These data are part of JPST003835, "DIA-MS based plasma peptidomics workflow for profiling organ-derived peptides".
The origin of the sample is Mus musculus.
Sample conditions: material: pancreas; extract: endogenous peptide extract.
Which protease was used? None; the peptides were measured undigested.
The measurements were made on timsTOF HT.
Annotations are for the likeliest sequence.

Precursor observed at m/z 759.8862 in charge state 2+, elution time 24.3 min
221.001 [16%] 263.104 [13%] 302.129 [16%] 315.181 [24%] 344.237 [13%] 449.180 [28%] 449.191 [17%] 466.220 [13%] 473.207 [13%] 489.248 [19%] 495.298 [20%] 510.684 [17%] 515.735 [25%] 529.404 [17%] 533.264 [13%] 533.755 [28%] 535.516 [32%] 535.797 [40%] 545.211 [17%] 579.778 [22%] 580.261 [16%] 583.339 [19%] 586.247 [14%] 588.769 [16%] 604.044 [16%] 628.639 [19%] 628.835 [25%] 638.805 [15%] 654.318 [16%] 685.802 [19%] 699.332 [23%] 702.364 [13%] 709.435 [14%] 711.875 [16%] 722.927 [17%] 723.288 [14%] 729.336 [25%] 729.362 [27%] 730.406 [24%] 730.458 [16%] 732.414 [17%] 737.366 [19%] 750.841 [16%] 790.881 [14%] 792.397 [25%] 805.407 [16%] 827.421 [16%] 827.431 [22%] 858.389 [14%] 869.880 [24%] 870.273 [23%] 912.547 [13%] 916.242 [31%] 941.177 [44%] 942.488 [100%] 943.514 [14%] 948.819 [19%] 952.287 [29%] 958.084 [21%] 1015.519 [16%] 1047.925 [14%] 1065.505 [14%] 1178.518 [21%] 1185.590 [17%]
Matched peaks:
- y7, 730.406
- y9 +PD, 942.488
- y10 2+ +K, 535.797
- y11 2+ +W, 628.835
- b2 +DF, 263.104
- b3 +W, 449.180
- b10 2+, 588.769
- b12 2+ +VK, 702.364
- y8-H2O, 827.421
- b7-H2O, 858.389
- b9-H2O 2+, 515.735
- b10-NH3 2+, 580.261
Candidates:
  DFWKPDSATQVKP: 99%
PTMs: none | Molecular formula: C70H103N17O21 | Explained intensity: 25% | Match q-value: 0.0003 | Source protein: Carboxypeptidase B (Cpb1, B2RS76) | Protein positions: 49-61 | Measured neutral mass: 1517.758 Da